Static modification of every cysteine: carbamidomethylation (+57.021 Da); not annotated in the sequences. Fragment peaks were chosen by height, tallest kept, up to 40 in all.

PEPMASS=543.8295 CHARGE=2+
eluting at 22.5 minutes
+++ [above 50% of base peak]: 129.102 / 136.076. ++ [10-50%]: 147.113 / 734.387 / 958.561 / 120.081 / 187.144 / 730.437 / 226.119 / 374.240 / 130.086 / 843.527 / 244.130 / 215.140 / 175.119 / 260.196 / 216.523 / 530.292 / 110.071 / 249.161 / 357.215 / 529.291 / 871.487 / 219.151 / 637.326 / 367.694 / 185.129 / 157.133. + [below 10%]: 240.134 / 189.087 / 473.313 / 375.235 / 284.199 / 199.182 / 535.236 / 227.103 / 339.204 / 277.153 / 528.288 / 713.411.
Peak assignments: 129.102: y1-H2O | 130.086: y1-NH3 | 147.113: y1 | 226.119: b2-H2O | 227.103: b2-NH3 | 244.130: b2 | 260.196: y2 | 339.204: b3-H2O | 357.215: b3 | 374.240: y3 | 473.313: y4 | 713.411: b7 | 730.437: y7 | 843.527: y8 | 958.561: y9
Best hit: KDLGSLVNLK [99%]
Modifications: none
Formula: C48H87N13O15
Error: -0.0 ppm
Intensity explained: 46%
Protein: 60S ribosomal protein L8 (H312_03262, A0A059EX71)
Observed mass: 1085.644 Da

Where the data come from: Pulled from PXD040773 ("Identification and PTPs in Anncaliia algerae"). The analysed material came from Anncaliia algerae. Sample details: material: purified polar tubes from germinated spores; extract: 2.5% SDS extract. The enzyme used for digestion was trypsin. These are HCD spectra acquired on Q Exactive HF.